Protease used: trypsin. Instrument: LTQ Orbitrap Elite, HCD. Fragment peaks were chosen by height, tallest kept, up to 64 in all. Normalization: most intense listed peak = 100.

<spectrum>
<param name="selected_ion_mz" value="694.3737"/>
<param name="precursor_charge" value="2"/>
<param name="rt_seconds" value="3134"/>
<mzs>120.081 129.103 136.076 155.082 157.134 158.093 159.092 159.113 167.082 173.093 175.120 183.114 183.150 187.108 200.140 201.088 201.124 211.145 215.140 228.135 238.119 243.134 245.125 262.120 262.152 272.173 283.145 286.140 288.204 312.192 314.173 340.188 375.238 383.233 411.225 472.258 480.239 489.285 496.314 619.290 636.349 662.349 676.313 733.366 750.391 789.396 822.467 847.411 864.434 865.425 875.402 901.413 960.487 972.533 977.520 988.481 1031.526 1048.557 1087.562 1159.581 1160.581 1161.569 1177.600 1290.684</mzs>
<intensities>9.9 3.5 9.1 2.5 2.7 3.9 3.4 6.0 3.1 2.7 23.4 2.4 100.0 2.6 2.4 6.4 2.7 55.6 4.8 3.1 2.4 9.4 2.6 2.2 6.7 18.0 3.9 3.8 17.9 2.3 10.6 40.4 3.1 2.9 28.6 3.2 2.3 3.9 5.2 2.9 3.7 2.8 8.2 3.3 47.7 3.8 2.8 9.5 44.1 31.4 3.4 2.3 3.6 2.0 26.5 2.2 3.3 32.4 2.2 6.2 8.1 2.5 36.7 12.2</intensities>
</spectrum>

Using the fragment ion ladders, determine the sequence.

The precursor appears at m/z 694.3737 with charge 2+; its neutral mass is 1386.733 Da.

Here is the y series, read from the C-terminus and starting from water plus a proton (19.018):
y1 175.120: +156.102 = R
y2 262.152: +87.032 = S
y3 375.238: +113.086 = L/I
y5 636.349: +261.111 = a gap that could be F + N
y ion 750.391: +114.042 = perhaps N, or G + G
y ion 864.434: +114.043 = N
y ion 977.520: +113.086 = L/I
y ion 1048.557: +71.037 = A
y ion 1177.600: +129.043 = E
y ion 1290.684: +113.084 = L/I
End of the y ladder to MH+: 97.06 = P

For the b series, read from the N-terminus and start from a proton (1.007):
b2 211.145: +210.138 = a gap that could be L/I + P
b3 340.188: +129.043 = E
b4 411.225: +71.037 = A

That gives PLEALN<114.042><261.111>LSR; these steps do not settle the rest. Mass does not tell L from I, so L stands for either.

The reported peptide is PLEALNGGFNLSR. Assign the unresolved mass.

114.042 Da is GG, whose residues add up to 114.043.
261.111 Da is FN, whose residues add up to 261.111.
Calculated mass 1386.726 Da; observed 1386.733 Da.

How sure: 99%
Fragment matches: imm(F) 120.081; y1-NH3 158.093; internal EA-CO 173.093; y1 175.120; internal LS-H2O 183.114; a2 183.150; internal LN-CO 200.140; internal EA 201.088; internal LS 201.124; b2 211.145; internal LE-CO 215.140; internal LN 228.135; internal LE 243.134; y2-NH3 245.125; internal FN 262.120; y2 262.152; a3 312.192; internal LEA 314.173; b3 340.188; y3 375.238; a4 383.233; b4 411.225; y4-NH3 472.258; y5 636.349; y7-NH3 733.366; y7 750.391; y8-NH3 847.411; y8 864.434; y9-NH3 960.487; y9 977.520; y10-NH3 1031.526; y10 1048.557; y11-H2O 1159.581; y11-NH3 1160.581; y11 1177.600; y12 1290.684